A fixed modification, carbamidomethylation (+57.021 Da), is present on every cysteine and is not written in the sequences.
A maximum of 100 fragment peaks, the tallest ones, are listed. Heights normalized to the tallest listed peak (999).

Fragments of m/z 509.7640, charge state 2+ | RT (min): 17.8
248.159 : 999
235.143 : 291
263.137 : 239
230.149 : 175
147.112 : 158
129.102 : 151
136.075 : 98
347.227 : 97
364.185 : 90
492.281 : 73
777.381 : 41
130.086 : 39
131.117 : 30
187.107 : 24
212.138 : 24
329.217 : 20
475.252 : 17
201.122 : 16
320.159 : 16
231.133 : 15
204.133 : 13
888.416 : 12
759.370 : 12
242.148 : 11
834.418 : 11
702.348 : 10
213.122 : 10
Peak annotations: 147.112 [y1] | 777.381 [y7] | 242.148 [b2] | 129.102 [y1-H2O] | 130.086 [y1-NH3] | 702.348 [y6-H2O] | 759.370 [y7-H2O] | 888.416 [y8-NH3]
Top hit: LQGEIAHVK with an aluminium ion in place of three protons (+23.958 Da); the site is not settled 0.40
Measured neutral mass: 1017.513 Da

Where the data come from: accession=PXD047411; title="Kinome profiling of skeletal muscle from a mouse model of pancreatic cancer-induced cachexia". Sampled organism(s): Mus musculus. Sample details: strain: C57BL/6J; material: quadriceps muscle; extract: multiplexed kinase inhibitor bead enrichment. Protease for the digest: trypsin. The spectra come from Q Exactive HF, and fragmentation was by HCD.